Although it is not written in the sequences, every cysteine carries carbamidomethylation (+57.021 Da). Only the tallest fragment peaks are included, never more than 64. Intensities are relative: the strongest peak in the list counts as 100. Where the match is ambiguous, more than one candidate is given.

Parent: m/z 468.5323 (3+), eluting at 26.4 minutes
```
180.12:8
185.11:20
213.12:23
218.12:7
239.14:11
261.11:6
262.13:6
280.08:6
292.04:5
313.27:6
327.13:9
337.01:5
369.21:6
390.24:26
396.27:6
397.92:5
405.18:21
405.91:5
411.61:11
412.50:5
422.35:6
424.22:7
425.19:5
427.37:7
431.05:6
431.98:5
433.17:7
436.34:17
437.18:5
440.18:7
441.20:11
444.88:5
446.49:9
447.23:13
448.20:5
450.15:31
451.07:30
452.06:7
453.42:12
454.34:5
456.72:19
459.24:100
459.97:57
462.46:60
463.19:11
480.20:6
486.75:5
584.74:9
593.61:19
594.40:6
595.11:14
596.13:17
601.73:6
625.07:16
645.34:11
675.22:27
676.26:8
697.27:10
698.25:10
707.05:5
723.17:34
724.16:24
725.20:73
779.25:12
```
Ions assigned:
218.12	y2 +AK
480.20	y4 +FD
595.11	y5 +D
779.25	y7 +PS
390.24	y7++
292.04	b2 +M[+31.9898]K
625.07	b5 +GEM[+15.9949]
405.18	b7++ +PS
593.61	b10++ +DFD
584.74	b10-H2O++
Shortlist:
1) M[+31.9898]KGEM[+15.9949]PSDFDAK [good, 90%]
Precursor error: +0.4 ppm
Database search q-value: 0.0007
Taxon: Escherichia coli
Precursor neutral mass: 1402.575 Da
Order not fixed by the main ion series: M1-K2, G3-M5, P6-S7, F9-D10, A11-K12

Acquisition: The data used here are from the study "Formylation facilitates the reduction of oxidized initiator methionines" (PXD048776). Source organism: Escherichia coli. The sample: method: C18 nanoLC, Orbitrap Fusion Lumos, positive mode, DDA CID. Protease: trypsin. The method of fragmentation was CID. Fragment tolerance: 0.5 m/z.